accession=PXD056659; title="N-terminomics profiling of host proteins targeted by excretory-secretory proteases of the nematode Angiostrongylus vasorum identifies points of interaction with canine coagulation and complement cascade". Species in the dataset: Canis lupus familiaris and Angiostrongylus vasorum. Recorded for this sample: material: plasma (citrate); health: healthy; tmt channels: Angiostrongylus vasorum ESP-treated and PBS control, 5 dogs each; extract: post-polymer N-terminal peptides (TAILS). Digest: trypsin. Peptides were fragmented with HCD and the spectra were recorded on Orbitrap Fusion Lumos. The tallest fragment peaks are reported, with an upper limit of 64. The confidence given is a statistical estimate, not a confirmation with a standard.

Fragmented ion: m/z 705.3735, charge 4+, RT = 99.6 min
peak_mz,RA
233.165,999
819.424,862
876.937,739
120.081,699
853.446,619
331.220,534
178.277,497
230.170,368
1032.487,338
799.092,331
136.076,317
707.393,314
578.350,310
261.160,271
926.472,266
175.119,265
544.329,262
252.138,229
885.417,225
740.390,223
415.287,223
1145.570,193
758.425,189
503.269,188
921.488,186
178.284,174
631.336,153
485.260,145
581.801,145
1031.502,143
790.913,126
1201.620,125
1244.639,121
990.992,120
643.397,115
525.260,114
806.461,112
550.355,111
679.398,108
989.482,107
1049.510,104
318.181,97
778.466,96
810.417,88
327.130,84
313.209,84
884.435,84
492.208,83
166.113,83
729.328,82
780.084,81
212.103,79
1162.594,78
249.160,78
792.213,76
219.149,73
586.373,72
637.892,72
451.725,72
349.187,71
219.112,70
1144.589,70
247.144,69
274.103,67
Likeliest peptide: FLYGK(tmt)EVDGTAFVIFGVQDGDRR
Match probability: 99%
Modified residues: a TMT 6/10/11-plex tag on K5; Elemental formula: C126[13C]4H197N32[15N]O37; Monoisotopic mass: 2817.4653 Da; Mass error: -0.1 ppm; Explained intensity: 83%; Backbone bonds with an ion: 16 of 22; Protein: Complement C3 (C3, A0A8C0NYP3)
Assignments:
233.165 → a2+
819.424 → y15++
876.937 → y16++
120.081 → immonium F
853.446 → y21+++
331.220 → y2+
230.170 → whole tag
1032.487 → y9-NH3+
799.092 → y20+++
136.076 → immonium Y
707.393 → internal YGK(tmt)E
578.350 → internal YGK(tmt)
261.160 → b2+
926.472 → y17++
175.119 → y1+
544.329 → internal GK(tmt)E
252.138 → y4++
885.417 → y8-NH3+
740.390 → y13++
415.287 → internal GK(tmt)
1145.570 → y10-NH3+
503.269 → y4+
631.336 → y11++
485.260 → y4-H2O+
581.801 → y10++
1031.502 → y9-H2O+
790.913 → y14++
1244.639 → b21++
990.992 → y18++
643.397 → internal GK(tmt)EV
525.260 → y9++
1049.510 → y9+
318.181 → internal AFV
810.417 → y15-H2O++
313.209 → y2-H2O+
884.435 → y8-H2O+
166.113 → y2++
729.328 → y6-NH3+
780.084 → y19+++
1162.594 → y10+
219.149 → internal FV-CO
586.373 → internal K(tmt)EV
451.725 → y8++
219.112 → internal AF
1144.589 → y10-H2O+
247.144 → internal FV
274.103 → internal DGT